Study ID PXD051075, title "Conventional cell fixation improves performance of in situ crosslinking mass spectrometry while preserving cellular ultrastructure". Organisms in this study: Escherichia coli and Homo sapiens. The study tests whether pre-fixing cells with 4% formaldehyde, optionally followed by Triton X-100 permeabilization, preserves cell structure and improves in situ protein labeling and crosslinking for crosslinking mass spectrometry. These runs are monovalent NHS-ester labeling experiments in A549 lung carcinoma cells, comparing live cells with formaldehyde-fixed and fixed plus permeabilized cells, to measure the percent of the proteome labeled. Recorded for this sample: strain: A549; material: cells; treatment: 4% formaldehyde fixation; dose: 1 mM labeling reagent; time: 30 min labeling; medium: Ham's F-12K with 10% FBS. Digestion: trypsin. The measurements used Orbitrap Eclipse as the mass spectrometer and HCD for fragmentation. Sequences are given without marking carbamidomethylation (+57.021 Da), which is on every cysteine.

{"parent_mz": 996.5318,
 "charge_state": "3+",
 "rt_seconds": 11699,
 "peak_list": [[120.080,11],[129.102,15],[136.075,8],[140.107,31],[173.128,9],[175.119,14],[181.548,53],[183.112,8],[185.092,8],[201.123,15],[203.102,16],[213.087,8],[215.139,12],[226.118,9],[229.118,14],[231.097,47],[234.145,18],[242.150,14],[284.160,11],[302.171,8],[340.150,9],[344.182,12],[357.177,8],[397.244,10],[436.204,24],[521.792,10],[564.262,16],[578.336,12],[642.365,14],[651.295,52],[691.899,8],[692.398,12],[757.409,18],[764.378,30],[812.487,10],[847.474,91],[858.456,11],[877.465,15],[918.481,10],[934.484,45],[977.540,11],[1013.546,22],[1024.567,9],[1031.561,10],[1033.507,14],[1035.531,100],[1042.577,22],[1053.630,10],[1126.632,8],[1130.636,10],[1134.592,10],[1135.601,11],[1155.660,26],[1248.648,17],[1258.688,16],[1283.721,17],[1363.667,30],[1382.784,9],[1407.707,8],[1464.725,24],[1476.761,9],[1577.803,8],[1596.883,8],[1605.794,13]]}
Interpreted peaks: 1035.531 y10; 651.295 y6; 231.097 b2; 934.484 y9; 1363.667 y13; 764.378 y7; 1155.660 b10; 436.204 y4; 1042.577 b9; 234.145 y2; 757.409 b7; 1283.721 b11; 1248.648 y12; 564.262 y5; 203.102 a2; 129.102 y1-H2O; 201.123 int. VT; 877.465 y8; 229.118 int. VE; 642.365 b11 2+; 242.150 int. LQ; 1605.794 y15; 578.336 b10 2+; 692.398 b12 2+ M+1; 344.182 b3; 1135.601 y11 M+1; 858.456 b8; 521.792 b9 2+; 1134.592 y11; 1024.567 b9-H2O; 173.128 int. VT-CO; 1382.784 b12; 1476.761 y14; 691.899 b12 2+; 357.177 int. QVE; 183.112 int. VT-H2O; 213.087 b2-H2O
Proposed sequence: TELADKVTK(+56.03)LQVELDNVTGLLSQSDSK
Match confidence: 90%
Mods: propionylation on K9; Chemical formula: C128H219N33O48; Theoretical neutral mass: 2986.5710 Da; Precursor mass error: +0.9 ppm; Bond coverage: 20 of 26; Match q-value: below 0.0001; Source protein: Myosin-9 (MYH9, P35579); Position in protein: 1269-1295; Organism: Homo sapiens